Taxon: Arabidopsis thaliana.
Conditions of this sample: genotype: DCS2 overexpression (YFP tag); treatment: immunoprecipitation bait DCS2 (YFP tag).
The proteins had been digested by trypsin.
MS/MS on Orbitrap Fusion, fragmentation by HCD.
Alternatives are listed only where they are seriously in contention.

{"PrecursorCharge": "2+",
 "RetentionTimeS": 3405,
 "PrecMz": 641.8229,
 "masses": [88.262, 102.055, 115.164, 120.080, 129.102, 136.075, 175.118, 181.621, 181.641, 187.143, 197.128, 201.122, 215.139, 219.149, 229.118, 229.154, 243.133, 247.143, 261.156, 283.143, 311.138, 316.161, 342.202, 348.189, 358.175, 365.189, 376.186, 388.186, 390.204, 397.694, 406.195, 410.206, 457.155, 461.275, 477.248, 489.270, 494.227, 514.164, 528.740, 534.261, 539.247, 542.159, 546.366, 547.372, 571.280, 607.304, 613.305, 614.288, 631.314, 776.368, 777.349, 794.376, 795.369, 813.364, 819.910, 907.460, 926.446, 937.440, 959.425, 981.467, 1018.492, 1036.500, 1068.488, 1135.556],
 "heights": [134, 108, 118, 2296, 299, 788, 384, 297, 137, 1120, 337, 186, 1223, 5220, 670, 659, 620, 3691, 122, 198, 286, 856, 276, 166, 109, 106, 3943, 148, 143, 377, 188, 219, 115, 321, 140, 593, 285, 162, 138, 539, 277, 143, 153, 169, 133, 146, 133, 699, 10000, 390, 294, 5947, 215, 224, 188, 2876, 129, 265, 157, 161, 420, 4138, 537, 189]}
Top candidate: FVEIYPGSNTR, probability 99%
Modified residues: none | Bonds covered: 6 of 10 | Protein: Photosynthetic NDH subunit of lumenal location 4, chloroplastic (PNSL4, Q9SCY3) | Protein positions: 207-217 | Protein's organism: Arabidopsis thaliana | Measured neutral mass: 1281.631 Da | Cleavage: one end was not made by the enzyme | Order taken from the database: F1-V2, G7-T10
Interpreted peaks:
631.314: y6
794.376: y7
219.149: a2
1036.500: y9
376.186: b3
247.143: b2
907.460: y8
120.080: immonium F
215.139: int(EI-CO)
316.161: y6(2+)
136.075: immonium Y
614.288: y6-NH3
229.118: int(VE)
243.133: int(EI)
489.270: b4
534.261: y5
1018.492: y9-H2O
776.368: y7-H2O
175.118: y1
397.694: y7(2+)
461.275: a4
777.349: y7-NH3
342.202: int(VEI)
406.195: int(EIY)
201.122: int(VE-CO)
348.189: a3
388.186: int(EIY-H2O)
613.305: y6-H2O
358.175: b3-H2O
102.055: immonium E